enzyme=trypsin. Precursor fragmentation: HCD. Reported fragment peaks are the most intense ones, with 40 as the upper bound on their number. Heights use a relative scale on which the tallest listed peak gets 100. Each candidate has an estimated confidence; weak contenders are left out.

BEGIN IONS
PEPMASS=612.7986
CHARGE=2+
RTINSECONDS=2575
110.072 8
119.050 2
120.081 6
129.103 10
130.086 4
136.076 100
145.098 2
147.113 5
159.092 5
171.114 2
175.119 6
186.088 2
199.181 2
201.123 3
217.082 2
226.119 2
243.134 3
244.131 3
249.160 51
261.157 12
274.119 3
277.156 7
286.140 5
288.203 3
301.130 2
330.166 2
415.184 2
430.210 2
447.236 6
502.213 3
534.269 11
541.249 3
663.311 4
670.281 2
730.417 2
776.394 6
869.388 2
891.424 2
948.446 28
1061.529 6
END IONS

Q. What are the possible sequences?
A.
- YLGDLESWNK	very high

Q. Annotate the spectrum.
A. 129.103 is y1-H2O | 130.086 is y1-NH3 | 136.076 is imm Y | 147.113 is y1 | 159.092 is imm W | 171.114 is internal-LG | 217.082 is internal-ES | 243.134 is internal-LE | 244.131 is y2-NH3 | 249.160 is a2 | 261.157 is y2 | 274.119 is internal-SW | 277.156 is b2 | 286.140 is internal-LGD | 301.130 is internal-WN | 330.166 is internal-LES | 415.184 is internal-GDLE | 430.210 is y3-NH3 | 447.236 is y3 | 534.269 is y4 | 663.311 is y5 | 776.394 is y6 | 891.424 is y7 | 948.446 is y8 | 1061.529 is y9